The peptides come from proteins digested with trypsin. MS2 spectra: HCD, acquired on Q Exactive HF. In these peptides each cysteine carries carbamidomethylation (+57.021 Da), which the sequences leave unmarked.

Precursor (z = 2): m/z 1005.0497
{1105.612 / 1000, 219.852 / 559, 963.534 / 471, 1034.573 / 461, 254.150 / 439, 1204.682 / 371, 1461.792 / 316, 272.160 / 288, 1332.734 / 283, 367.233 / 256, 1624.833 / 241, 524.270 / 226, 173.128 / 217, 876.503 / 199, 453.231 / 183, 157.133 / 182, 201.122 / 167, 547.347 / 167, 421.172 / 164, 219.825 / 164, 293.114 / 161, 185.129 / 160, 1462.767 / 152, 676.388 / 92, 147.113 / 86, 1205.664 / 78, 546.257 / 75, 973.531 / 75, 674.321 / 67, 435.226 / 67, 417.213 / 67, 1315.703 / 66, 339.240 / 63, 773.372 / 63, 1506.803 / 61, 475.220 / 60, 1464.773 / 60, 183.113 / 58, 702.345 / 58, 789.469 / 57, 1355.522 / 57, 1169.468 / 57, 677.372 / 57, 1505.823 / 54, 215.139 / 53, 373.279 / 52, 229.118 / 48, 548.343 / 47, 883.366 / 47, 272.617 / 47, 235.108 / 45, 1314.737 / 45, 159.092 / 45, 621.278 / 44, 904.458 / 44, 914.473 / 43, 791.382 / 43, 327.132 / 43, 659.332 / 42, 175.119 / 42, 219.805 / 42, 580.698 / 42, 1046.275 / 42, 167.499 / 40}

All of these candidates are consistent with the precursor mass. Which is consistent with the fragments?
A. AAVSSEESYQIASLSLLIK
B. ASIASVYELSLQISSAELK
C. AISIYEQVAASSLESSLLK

Option: C; peptide: AISIYEQVAASSLESSLLK. Counting the matched b and y ions gives 2 for A, 3 for B and 15 for C.

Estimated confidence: 90%
Peak identities:
- y1, 147.113
- a2, 157.133
- internal-IS-28, 173.128
- internal-IS-18, 183.113
- b2, 185.129
- internal-IS, 201.122
- b3-18, 254.150
- b3, 272.160
- internal-YE, 293.114
- b4-18, 367.233
- y3, 373.279
- internal-YEQ, 421.172
- y5, 547.347
- b6-18, 659.332
- y6, 676.388
- y7, 789.469
- y8, 876.503
- y17-17(2+), 904.458
- y9, 963.534
- y10, 1034.573
- y11, 1105.612
- y12, 1204.682
- y13-18, 1314.737
- b13-18, 1315.703
- y13, 1332.734
- y14, 1461.792
- y15, 1624.833